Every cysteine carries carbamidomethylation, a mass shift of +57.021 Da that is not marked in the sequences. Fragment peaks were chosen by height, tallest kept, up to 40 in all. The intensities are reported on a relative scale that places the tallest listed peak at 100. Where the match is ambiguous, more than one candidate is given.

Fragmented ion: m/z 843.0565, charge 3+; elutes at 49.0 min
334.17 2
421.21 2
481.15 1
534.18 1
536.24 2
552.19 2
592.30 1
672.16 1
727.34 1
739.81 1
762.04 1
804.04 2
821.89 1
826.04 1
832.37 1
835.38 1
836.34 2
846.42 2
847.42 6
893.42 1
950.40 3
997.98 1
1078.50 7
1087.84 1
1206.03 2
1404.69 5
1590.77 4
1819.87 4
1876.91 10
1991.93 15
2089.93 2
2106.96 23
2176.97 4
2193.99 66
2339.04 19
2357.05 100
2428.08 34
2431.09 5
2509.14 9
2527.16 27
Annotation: 592.30 (y5) | 835.38 (y7 +EN) | 950.40 (y8 +D) | 1078.50 (y9 +K) | 1404.69 (y12 +NLV) | 1590.77 (y13 +W) | 846.42 (y14²⁺ +T) | 1819.87 (y15 +Q) | 1876.91 (y16 +G) | 1991.93 (y17 +D) | 2106.96 (y18 +D) | 2193.99 (y19 +S) | 2357.05 (y20 +Y) | 2428.08 (y21 +A) | 334.17 (b3 +VAY) | 421.21 (b4 +S) | 536.24 (b5 +D) | 836.34 (b8 +DGQ) | 2089.93 (y18-NH3) | 2176.97 (y19-NH3) | 2339.04 (y20-H2O) | 1206.03 (y21-NH3²⁺) | 2527.16 (prec) | 481.15 (internal-YSDD)
Matches:
1. VAYSDDGQTWNLVKDENTNTEK (99%)
PTMs: none
Error: -1.3 ppm
Backbone bonds with an ion: 14 of 21
Observed mass: 2526.148 Da

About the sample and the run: The proteins were cleaved with trypsin. Analysis was carried out on timsTOF Pro.